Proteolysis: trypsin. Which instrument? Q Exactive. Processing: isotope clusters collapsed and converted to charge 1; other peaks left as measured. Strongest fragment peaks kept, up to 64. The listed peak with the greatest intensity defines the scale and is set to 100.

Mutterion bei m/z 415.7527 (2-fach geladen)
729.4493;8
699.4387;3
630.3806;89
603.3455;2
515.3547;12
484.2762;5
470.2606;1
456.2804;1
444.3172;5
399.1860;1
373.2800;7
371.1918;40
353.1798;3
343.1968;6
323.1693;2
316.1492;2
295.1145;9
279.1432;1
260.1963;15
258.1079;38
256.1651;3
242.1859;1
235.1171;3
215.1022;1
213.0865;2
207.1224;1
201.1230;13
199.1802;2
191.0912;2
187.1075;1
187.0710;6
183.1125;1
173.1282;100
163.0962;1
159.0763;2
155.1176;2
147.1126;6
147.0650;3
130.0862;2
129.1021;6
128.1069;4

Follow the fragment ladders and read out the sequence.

Precursor m/z 415.7527, charge 2+, neutral mass 829.491 Da.

From the C-terminus, the y series, with water plus one proton (19.018) as its origin:
y1 147.1126: +128.0948 = K
y2 260.1963: +113.0837 = L/I
y3 373.2800: +113.0837 = L/I
y4 444.3172: +71.0372 = A
y5 515.3547: +71.0375 = A
y6 630.3806: +115.0259 = D
y7 729.4493: +99.0687 = V
From: last y ion; to: whole peptide (MH+); difference: 101.05 = T

b ladder from the N-terminus, baseline proton = 1.007:
b2 201.1230: +200.1157 = possibly L/I + S, or T + V
b3 316.1492: +115.0262 = D

TVDAALIK, calculated mass 829.491 Da, is the peptide that was matched. The steps do not tell L from I, so the letters chosen there are not shown by the ladders.

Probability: 99%
Annotation:
129.1021 y(1)-H2O
130.0862 y(1)-NH3
147.1126 y(1)
159.0763 internal DA-CO
173.1282 a(2)
183.1125 b(2)-H2O
187.0710 internal DA
187.1075 internal VD-CO
201.1230 b(2)
215.1022 internal VD
242.1859 y(2)-H2O
256.1651 internal AAL
258.1079 internal DAA
260.1963 y(2)
316.1492 b(3)
371.1918 internal DAAL
373.2800 y(3)
444.3172 y(4)
515.3547 y(5)
630.3806 y(6)
729.4493 y(7)